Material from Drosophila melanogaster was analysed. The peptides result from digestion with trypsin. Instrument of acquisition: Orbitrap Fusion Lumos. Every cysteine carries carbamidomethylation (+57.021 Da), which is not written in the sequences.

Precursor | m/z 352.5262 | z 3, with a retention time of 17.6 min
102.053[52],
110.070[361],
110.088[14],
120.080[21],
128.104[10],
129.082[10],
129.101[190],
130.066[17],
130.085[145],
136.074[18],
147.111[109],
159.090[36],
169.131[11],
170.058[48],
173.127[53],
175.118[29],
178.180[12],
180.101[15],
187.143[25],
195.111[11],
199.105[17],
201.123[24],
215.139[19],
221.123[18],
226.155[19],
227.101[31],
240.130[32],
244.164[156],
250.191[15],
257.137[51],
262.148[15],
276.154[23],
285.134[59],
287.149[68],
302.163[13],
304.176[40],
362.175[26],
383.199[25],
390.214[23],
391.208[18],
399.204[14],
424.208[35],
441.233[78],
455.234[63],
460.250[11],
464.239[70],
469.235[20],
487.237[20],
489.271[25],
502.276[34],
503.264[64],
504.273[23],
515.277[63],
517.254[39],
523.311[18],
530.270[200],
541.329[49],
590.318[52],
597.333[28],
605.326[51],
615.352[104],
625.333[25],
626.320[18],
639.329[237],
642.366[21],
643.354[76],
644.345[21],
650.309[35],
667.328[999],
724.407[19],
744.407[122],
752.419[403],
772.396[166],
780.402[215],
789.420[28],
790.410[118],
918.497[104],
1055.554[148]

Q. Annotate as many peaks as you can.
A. 147.111: y1 +K | 276.154: y2 +E | 918.497: y7 | 285.134: b2 +HF | 441.233: b3 +R | 221.123: b3++ | 667.328: b5 +PE | 780.402: b6 +I | 455.234: b7++ +E | 129.101: y1-H2O | 130.085: y1-NH3 | 130.066: y2-NH3++ | 424.208: b3-NH3 | 650.309: b5-NH3 | 257.137: a2 | 639.329: a5 | 752.419: a6 | 1055.554: precursor | 199.105: internal PE-CO | 227.101: internal PE | 304.176: internal FR | 383.199: internal RPE | 530.270: internal FRPE | 102.053: immonium E | 110.070: immonium H | 120.080: immonium F

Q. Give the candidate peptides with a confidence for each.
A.
* HFRPEIEK 0.98

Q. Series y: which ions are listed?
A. y1, y2 and y7.

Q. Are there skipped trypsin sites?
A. It has none.